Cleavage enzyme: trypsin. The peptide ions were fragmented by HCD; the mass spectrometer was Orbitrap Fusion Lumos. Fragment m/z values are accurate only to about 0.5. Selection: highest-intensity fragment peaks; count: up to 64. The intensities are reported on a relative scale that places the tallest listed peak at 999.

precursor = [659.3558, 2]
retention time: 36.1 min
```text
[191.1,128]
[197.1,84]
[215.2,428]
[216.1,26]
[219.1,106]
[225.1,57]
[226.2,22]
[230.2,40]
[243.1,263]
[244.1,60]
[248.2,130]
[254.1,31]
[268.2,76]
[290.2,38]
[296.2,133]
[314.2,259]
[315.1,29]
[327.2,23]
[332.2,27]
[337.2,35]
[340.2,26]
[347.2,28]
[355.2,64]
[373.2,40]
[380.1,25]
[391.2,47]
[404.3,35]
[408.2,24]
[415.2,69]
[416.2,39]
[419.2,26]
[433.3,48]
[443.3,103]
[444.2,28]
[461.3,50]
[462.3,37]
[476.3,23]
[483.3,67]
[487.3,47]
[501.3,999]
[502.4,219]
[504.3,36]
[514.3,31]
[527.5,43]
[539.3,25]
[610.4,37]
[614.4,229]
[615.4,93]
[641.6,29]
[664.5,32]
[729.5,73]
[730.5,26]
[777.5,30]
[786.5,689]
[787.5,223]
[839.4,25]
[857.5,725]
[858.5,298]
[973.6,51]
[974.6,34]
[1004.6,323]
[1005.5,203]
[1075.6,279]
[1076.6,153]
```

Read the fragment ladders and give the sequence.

The 2+ precursor at m/z 659.3558 corresponds to a neutral mass of 1316.697 Da.

y series | from C-terminus | start H2O + H+ (19.018):
y2 248.2: +229.2 = perhaps D + N, or K/Q + T (order unknown)
y3 347.2: +99.0 = V
y4 404.3: +57.1 = G
y5 501.3: +97.0 = P
y6 614.4: +113.1 = L/I
y7 729.5: +115.1 = D
y8 786.5: +57.0 = G
y9 857.5: +71.0 = A
y10 1004.6: +147.1 = F
y11 1075.6: +71.0 = A
What remains between the final y ion and the whole peptide (MH+)? 242.1 = perhaps E + L/I, or K/Q + N (order unknown)

b series read N-terminus first; origin at a proton (1.007):
b2 243.1: +242.1 = perhaps E + L/I, or K/Q + N (order unknown)
b3 314.2: +71.1 = A
b4 461.3: +147.1 = F

That gives {242.1}AFAGDLPGV{229.2}; these steps do not settle the rest. Leu and Ile weigh the same, so both are written L.

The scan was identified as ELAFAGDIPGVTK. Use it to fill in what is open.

242.1 = EL (calculated 242.127)
229.2 = TK (calculated 229.143)
Its calculated mass is 1316.698 Da, and the precursor gives 1316.697.

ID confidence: 99%
Matched peaks:
248.2	y2
347.2	y3
404.3	y4
501.3	y5
614.4	y6
729.5	y7
786.5	y8
857.5	y9
1004.6	y10
1075.6	y11
243.1	b2
314.2	b3
461.3	b4
230.2	y2-H2O
483.3	y5-H2O
839.4	y9-H2O
225.1	b2-H2O
296.2	b3-H2O
443.3	b4-H2O
514.3	b5-H2O
215.2	a2
433.3	a4
504.3	a5
502.4	y5 13C
615.4	y6 13C
730.5	y7 13C
787.5	y8 13C
858.5	y9 13C
1005.5	y10 13C
1076.6	y11 13C